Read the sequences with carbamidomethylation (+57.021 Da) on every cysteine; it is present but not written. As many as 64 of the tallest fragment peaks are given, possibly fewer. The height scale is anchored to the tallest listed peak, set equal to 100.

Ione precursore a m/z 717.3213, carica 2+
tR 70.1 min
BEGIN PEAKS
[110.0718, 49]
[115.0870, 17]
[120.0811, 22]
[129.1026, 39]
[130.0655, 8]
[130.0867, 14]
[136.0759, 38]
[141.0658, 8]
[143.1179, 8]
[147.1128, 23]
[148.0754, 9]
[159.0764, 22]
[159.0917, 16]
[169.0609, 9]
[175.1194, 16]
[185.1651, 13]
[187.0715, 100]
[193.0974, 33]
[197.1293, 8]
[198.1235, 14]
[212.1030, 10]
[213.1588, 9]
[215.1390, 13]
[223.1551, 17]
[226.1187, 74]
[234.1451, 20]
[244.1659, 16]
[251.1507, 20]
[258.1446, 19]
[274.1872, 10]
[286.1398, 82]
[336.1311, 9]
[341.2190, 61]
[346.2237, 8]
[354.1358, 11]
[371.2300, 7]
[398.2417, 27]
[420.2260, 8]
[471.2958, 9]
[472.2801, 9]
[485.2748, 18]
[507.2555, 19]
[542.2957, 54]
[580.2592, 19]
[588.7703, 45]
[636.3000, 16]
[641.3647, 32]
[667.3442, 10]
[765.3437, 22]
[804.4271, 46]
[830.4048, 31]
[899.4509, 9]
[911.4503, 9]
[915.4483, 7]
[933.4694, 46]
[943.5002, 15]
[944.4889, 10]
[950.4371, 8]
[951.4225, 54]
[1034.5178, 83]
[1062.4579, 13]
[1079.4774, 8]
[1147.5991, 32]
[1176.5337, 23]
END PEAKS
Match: EGAPQWEESWSK - 0.99
Formula: C64H88N16O22
Monoisotopic mass: 1432.6259 Da
Precursor mass error: +1.5 ppm
Intensity explained: 35%
Bond coverage: 10 of 11
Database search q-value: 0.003
Source protein: ribose-5-phosphate isomerase (GEV33_011142, A0A8J6HBB4)
Protein's organism: Tenebrio molitor
Precursor neutral mass: 1432.628 Da
Termini: one end was not made by the enzyme
Stretches of unproven order: E1-G2
Peak annotations:
129.1026  y1-H2O+
130.0867  y1-NH3+
147.1128  y1+
159.0764  a2+
159.0917  W immonium
169.0609  b2-H2O+
187.0715  b2+
226.1187  int. GAP
234.1451  y2+
420.2260  y3+
507.2555  y4+
580.2592  y9-NH3++
588.7703  y9++
636.3000  y5+
765.3437  y6+
951.4225  y7+
1062.4579  y8-NH3+
1079.4774  y8+
1176.5337  y9+

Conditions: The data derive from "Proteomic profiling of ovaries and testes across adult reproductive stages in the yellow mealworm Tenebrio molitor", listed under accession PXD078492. Organism of origin: Tenebrio molitor. Sample details: material: ovary; time: 1 days post-eclosion. enzyme=trypsin. The fragmentation method was HCD, and the measurements were made on Q Exactive HF.